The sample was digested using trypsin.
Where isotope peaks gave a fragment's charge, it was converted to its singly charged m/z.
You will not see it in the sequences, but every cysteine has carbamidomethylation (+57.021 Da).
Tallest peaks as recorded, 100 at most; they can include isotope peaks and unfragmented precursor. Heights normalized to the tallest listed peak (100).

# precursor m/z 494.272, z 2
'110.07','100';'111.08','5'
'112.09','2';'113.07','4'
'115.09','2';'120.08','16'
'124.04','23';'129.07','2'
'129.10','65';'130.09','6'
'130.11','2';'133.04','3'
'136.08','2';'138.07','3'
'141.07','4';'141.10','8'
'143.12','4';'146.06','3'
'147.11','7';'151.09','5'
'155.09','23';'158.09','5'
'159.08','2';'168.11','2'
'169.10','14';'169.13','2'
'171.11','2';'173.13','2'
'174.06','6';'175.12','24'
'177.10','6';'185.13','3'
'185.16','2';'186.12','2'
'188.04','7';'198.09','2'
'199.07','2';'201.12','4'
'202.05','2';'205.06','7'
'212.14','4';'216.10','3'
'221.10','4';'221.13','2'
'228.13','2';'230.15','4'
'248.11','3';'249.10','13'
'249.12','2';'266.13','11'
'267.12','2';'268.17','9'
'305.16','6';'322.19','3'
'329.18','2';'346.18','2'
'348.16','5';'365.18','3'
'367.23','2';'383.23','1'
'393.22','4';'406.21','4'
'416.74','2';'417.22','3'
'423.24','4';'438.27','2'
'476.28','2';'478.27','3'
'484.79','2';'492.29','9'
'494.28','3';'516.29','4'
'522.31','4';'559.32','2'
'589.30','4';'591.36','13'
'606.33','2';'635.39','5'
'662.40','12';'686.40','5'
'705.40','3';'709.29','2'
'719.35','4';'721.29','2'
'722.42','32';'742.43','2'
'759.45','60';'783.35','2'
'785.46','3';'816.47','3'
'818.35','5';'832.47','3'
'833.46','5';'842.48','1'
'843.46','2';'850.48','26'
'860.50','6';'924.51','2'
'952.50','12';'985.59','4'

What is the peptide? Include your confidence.
HQSLVTFR, firm

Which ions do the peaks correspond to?
110.07: Imm-H; 111.08: Imm-H iso1; 112.09: Imm-R-NH3; 120.08: Imm-F; 158.09: y1-NH3; 175.12: y1; 248.11: b2-H2O; 249.10: b2-NH3; 266.13: b2; 305.16: y2-NH3; 322.19: y2; 329.18: internal-QSL; 406.21: y3-NH3; 416.74: y7-H2O++; 423.24: y3; 522.31: y4; 635.39: y5; 705.40: y6-NH3; 722.42: y6; 832.47: y7-H2O; 833.46: y7-NH3; 850.48: y7